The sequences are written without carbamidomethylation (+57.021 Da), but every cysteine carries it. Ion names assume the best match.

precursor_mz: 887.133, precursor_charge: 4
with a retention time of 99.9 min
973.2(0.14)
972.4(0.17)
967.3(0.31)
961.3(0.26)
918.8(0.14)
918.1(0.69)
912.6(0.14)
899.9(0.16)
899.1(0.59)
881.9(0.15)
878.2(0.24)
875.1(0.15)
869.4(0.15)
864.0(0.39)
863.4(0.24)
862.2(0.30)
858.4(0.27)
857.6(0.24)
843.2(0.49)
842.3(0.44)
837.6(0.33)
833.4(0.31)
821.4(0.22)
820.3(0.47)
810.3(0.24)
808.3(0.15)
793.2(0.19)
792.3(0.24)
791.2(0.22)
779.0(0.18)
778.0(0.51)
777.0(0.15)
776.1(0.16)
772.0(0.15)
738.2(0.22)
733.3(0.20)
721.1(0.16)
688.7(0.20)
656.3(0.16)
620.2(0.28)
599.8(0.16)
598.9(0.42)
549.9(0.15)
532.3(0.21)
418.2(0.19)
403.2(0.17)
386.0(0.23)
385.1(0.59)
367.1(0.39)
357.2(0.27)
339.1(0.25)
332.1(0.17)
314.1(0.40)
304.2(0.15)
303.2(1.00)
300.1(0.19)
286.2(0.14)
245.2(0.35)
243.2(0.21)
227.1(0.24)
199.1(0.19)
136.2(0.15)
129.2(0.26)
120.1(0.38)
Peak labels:
m/z 303.2: y2
m/z 899.1: y15²⁺
m/z 778.0: y13²⁺
m/z 820.3: y7
m/z 842.3: y14²⁺
m/z 598.9: y10²⁺
m/z 367.1: y6²⁺
m/z 120.1: immonium F
m/z 967.3: y8
m/z 620.2: y5
m/z 821.4: y7 13C
m/z 733.3: y6
m/z 418.2: y3
m/z 403.2: b4
m/z 972.4: y16²⁺
m/z 332.1: b3
m/z 656.3: y11²⁺
m/z 136.2: immonium Y
m/z 875.1: b14²⁺
Top candidate: EDSAFDEYCNKNQFLENEDTKFSLSDDQR picked at isotope +1 (very strong, 98%)
Mods: only the fixed ones
Chemical formula: C149H218N40O59S
Calculated mass: 3543.5009 Da
Bond coverage: 14 of 28
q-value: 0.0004
Observed mass: 3544.503 Da (M+1 peak)
Residues whose order the peaks leave open: E1-S3, F5-Q13, N17-E18, T20-K21, S25-D26, Q28-R29

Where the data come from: Enzyme: trypsin. Tandem mass spectra were obtained by HCD. Expect fragment mass errors of up to 0.5 m/z.